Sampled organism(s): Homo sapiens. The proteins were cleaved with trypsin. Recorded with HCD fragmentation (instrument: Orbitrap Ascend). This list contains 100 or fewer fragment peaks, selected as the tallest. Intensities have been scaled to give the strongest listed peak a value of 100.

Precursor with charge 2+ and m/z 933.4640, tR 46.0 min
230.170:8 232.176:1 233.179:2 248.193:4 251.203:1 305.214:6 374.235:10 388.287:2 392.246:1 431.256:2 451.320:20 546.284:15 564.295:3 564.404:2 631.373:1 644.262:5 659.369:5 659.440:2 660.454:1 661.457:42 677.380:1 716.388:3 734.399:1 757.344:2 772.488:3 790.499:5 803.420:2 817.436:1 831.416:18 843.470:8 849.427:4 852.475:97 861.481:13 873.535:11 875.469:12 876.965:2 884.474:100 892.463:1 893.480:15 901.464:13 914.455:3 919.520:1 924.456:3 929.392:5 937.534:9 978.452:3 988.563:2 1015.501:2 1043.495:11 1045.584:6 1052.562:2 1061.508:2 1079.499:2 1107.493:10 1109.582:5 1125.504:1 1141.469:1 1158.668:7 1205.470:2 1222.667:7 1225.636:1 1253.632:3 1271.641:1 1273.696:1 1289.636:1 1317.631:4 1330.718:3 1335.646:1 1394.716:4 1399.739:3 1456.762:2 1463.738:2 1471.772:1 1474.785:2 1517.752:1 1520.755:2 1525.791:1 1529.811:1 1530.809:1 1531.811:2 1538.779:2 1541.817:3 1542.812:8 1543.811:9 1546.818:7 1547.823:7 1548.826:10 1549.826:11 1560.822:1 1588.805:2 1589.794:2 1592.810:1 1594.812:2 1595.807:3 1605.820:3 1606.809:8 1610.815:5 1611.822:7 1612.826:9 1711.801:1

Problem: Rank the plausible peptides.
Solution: [TMTpro]-S[Phospho]GDLGDM[Oxidation]EPLK[TMTpro] (0.99)

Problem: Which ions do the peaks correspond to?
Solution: 451.320 y1; 564.404 y2; 661.457 y3; 790.499 y4; 937.534 y5; 1052.562 y6; 1109.582 y7; 1222.667 y8; 1394.716 y10; 644.262 b3; 757.344 b4; 929.392 b6; 1205.470 b8; 772.488 y4-H2O; 873.535 y5-CH4SO; 919.520 y5-H2O; 988.563 y6-CH4SO; 1045.584 y7-CH4SO; 1158.668 y8-CH4SO; 1273.696 y9-CH4SO; 1330.718 y10-CH4SO; 431.256 b2-H3PO4; 546.284 b3-H3PO4; 659.369 b4-H3PO4; 716.388 b5-H3PO4; 831.416 b6-H3PO4; 978.452 b7-H3PO4; 1107.493 b8-H3PO4; 1141.469 b8-CH4SO; 1317.631 b10-H3PO4; 884.474 precursor-H3PO4(2+); 901.464 precursor-CH4SO(2+); 924.456 precursor-H2O(2+); 305.214 whole tag

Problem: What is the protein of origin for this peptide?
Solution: Catenin delta-1 (CTNND1, O60716), residues 920 to 930.